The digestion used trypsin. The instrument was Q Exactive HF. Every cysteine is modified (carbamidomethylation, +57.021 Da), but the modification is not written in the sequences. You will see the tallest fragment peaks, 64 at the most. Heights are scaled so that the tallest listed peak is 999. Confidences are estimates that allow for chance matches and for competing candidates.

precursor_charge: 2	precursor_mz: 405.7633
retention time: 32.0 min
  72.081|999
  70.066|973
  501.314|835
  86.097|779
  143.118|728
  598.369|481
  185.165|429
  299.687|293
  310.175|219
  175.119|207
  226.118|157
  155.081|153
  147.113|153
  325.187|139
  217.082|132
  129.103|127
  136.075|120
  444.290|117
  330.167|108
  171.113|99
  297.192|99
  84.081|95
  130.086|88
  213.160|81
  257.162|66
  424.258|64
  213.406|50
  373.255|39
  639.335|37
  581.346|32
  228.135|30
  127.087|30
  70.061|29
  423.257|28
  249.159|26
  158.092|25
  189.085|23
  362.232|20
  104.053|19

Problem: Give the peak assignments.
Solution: 175.119 = y1 +R; 373.255 = y3 +VV; 444.290 = y4 +A; 501.314 = y5 +G; 598.369 = y6 +P; 299.687 = y6 2+; 213.160 = b2 +VL; 158.092 = y1-NH3; 257.162 = y2-NH3; 581.346 = y6-NH3; 185.165 = a2; 127.087 = int(PG-CO); 143.118 = int(AV-CO); 155.081 = int(PG); 171.113 = int(AV); 226.118 = int(PGA); 228.135 = int(GAV); 325.187 = int(PGAV); 424.258 = int(PGAVV); 70.066 = immonium P; 72.081 = immonium V; 86.097 = immonium L/I

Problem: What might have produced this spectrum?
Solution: VLPGAVVR 0.98